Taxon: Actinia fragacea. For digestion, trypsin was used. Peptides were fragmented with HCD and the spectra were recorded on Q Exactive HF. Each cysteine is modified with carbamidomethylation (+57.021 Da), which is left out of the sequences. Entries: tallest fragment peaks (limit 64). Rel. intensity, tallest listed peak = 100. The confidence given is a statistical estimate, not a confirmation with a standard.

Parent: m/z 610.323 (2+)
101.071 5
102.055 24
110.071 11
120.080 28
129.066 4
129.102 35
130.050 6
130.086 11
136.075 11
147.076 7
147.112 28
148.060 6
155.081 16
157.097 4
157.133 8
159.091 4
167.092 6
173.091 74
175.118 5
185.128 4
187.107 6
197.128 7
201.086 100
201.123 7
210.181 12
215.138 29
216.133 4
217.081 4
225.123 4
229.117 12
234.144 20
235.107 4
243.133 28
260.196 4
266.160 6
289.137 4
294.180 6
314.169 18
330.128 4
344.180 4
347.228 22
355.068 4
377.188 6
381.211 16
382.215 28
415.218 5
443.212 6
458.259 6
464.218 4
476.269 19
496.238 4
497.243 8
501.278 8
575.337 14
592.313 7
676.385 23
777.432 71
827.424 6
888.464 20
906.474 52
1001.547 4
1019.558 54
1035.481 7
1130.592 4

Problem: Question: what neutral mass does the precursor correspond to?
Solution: Computed: 1218.631 Da. Method: (m/z − 1.00728) × 2.

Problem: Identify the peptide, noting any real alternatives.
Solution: EALTDELTSLK
Conf.: highly likely

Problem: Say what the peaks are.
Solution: 201.086: b2 | 173.091: a2 | 1019.558: y9 | 906.474: y8 | 129.102: y1-18 | 215.138: int(LT) | 243.133: int(EL) | 147.112: y1 | 102.055: a1 | 347.228: y3 | 888.464: y8-18 | 314.169: b3 | 130.086: y1-17 | 157.133: int(AL-28) | 501.278: y9-18(2+) | 201.123: int(SL) | 197.128: int(LT-18) | 415.218: b4 | 225.123: int(EL-18) | 185.128: int(AL) | 1001.547: y9-18 | 217.081: int(TD) | 344.180: int(ELT) | 260.196: y2

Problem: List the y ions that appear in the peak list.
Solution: y1, y2, y3, y8 and y9.